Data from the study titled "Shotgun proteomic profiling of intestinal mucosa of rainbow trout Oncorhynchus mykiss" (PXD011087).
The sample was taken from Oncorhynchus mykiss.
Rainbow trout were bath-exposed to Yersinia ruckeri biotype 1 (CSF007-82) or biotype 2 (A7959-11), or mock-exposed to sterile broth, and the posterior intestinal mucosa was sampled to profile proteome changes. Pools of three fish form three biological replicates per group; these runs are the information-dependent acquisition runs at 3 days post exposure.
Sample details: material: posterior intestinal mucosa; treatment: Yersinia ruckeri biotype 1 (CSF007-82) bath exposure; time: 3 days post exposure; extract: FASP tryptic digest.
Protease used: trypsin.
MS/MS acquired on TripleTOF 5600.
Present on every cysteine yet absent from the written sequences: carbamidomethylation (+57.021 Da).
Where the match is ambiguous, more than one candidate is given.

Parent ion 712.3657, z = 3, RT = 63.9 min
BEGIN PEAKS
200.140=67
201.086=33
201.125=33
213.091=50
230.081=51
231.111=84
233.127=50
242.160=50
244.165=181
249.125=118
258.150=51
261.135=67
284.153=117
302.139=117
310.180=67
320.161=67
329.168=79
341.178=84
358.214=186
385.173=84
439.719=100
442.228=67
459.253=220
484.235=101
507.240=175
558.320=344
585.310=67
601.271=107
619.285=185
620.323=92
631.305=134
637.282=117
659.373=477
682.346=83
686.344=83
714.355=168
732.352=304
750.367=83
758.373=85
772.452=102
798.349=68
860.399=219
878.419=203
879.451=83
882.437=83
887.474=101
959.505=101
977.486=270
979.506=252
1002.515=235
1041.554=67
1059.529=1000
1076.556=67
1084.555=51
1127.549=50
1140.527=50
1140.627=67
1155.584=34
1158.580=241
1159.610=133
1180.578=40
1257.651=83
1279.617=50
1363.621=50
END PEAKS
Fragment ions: 244.17: y2, 358.21: y3, 459.25: y4, 558.32: y5, 659.37: y6, 772.45: y7, 887.47: y8, 1002.52: y9, 1059.53: y10, 1158.58: y11, 1257.65: y12, 249.13: b2, 320.16: b3, 637.28: b6, 750.37: b7, 878.42: b8, 977.49: b9, 1076.56: b10, 1363.62: b13, 341.18: y3-NH3, 442.23: y4-NH3, 620.32: y12-H2O²⁺, 231.11: b2-H2O, 732.35: b7-H2O, 860.40: b8-H2O, 201.09: AE internal
Proposed peptide: FTAETSIQVVGDDLTVTNPK
Estimated probability: 0.99
Molecular formula: C93H151N23O34
Monoisotopic mass: 2134.0794 Da
Share of listed intensity explained: 60%
Bonds covered: 15 of 19